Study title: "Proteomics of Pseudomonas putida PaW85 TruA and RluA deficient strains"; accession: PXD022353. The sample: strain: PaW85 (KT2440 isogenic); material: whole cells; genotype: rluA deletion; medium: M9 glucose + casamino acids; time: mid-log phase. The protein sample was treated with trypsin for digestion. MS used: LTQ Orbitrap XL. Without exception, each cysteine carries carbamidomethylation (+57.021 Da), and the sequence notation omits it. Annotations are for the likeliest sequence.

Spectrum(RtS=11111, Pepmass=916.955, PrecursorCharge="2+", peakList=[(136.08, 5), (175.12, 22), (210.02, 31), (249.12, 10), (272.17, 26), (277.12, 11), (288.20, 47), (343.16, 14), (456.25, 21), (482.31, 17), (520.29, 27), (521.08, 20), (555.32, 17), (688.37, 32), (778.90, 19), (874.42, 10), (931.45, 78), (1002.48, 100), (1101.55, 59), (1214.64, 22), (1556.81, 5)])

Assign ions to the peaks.
m/z 175.12: y1
m/z 249.12: a2
m/z 277.12: b2
m/z 288.20: y2
m/z 343.16: internal PSSA
m/z 456.25: internal PSSAL
m/z 555.32: internal PSSALV
m/z 688.37: y6
m/z 778.90: y16(2+)
m/z 931.45: y9
m/z 1002.48: y10
m/z 1101.55: y11
m/z 1214.64: y12

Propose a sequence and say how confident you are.
FEPSSALVAGADGLDDLR
Assignment confidence: 99%
Next best: none found

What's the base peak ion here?
m/z 1002.48 = y10; the last 10 residues (AGADGLDDLR), charge 1+.